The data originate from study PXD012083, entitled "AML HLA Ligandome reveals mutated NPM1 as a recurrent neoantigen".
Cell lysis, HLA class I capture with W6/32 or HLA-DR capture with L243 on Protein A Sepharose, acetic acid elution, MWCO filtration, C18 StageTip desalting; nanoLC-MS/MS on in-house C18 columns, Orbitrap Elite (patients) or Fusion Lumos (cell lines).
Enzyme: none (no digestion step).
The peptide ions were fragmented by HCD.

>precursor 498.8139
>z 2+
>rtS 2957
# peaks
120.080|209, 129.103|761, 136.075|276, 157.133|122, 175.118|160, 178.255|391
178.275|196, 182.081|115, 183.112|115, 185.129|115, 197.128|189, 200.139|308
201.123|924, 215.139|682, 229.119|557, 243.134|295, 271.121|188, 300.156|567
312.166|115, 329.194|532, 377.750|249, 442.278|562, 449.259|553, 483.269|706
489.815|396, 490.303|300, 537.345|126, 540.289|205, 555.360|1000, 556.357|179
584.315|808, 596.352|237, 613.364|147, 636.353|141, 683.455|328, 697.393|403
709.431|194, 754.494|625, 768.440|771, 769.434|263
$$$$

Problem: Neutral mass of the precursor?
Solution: Subtract 1.00728 from the m/z and multiply the result by 2: 995.613 Da.

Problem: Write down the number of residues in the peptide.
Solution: Residue count: 9.

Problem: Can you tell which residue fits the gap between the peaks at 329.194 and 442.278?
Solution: Subtraction gives 113.084, which matches the residue mass of leucine or isoleucine (L/I) (113.084).

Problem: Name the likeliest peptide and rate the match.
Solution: EIAKLLPGR
Est. probability: 99%

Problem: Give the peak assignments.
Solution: a2+ at 215.14, y7+ at 754.49, y4+ at 442.28, y3+ at 329.19, y6+ at 683.46, precursor-NH3++ at 490.30, b2+ at 243.13, y7++ at 377.75, y1+ at 175.12, b5-H2O+ at 537.35, y3-NH3+ at 312.17

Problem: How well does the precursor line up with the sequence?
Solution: The theoretical m/z is 498.8137, which gives an error of +0.5 ppm.

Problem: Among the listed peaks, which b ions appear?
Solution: b2.

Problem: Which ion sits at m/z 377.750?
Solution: The peak at m/z 377.750 is y7++: the last 7 residues (AKLLPGR), charge 2+.